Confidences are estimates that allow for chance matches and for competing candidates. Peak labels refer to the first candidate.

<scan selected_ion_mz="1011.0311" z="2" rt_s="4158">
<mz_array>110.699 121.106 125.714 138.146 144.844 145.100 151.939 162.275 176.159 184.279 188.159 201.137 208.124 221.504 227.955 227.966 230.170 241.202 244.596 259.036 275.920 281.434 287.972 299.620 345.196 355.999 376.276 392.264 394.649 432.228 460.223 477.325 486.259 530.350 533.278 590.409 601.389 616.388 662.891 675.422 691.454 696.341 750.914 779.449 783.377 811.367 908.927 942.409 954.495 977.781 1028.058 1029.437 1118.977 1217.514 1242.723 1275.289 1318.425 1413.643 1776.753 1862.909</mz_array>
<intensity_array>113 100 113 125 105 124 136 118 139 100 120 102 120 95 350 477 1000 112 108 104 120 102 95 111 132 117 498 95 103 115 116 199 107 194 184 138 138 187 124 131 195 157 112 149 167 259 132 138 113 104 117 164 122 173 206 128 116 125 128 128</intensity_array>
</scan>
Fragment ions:
230.17 → tag ion
376.28 → y1
811.37 → b5
477.33 → y2
691.45 → y4
533.28 → b3
1217.51 → b9
783.38 → a5
1029.44 → b7
696.34 → b4
590.41 → y3
942.41 → b6
345.20 → b1
1413.64 → b11-H2O
432.23 → b2
Candidate sequences:
1. (tmt)-DSTYS(fo)MSSTLTLTK(tmt) (85%)
Chemical formula: C81[13C]8H147N17[15N]2O31S; Monoisotopic mass: 2020.0440 Da; Error: +1.8 ppm; Bonds covered: 12 of 13; Residues the ladder does not order: S8-T9

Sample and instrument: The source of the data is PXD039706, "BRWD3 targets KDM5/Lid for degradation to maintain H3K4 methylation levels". Species sampled: Drosophila melanogaster. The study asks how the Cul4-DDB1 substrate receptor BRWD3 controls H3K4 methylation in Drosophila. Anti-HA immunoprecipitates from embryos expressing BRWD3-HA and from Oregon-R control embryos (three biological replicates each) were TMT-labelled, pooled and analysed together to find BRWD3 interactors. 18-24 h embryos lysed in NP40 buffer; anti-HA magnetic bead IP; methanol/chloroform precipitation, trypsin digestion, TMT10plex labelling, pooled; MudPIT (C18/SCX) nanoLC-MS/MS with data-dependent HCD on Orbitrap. Sample details: material: embryos; time: 18-24 h after egg laying; extract: anti-HA immunoprecipitation; mixed conditions: BRWD3-HA IP and Oregon-R control IP, 3 replicates each. Protease: trypsin. Which instrument and fragmentation? Orbitrap Fusion and HCD.